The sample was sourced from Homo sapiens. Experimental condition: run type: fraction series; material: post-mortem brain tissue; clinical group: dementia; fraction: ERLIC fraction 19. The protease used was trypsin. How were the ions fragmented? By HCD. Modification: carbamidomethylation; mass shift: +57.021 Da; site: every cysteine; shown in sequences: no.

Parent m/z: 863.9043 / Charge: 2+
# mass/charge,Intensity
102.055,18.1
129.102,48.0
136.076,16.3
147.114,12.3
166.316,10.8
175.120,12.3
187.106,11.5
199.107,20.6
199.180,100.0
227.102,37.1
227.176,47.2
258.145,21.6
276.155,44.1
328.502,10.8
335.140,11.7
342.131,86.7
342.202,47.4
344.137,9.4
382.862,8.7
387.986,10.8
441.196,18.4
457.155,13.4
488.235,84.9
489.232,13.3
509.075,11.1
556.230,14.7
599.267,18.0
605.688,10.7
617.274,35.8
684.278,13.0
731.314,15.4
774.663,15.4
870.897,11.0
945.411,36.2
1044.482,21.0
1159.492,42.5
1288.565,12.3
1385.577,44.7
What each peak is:
ion	m/z
a2	199.180
int DPE	342.131
y4	488.235
y1-18	129.102
b3	342.202
b2	227.176
y2	276.155
y10	1159.492
int PE	227.102
y8	945.411
y2-18	258.145
y9	1044.482
int PE-28	199.107
int PEDV	441.196
immonium E	102.055
y5-17	599.267
y6	731.314
int DPED	457.155
y1	147.114
y11	1288.565
Assignment: LLDPEDVN(deam)VDQPDEK
Estimated confidence: moderate, 75%
Other possibilities: LLDPEDVNVDQ(deam)PDEK (very low, 20%)
Protein: Spectrin beta chain, non-erythrocytic 2 (SPTBN2, O15020)
Position in protein: 253-267
Protein's organism: Homo sapiens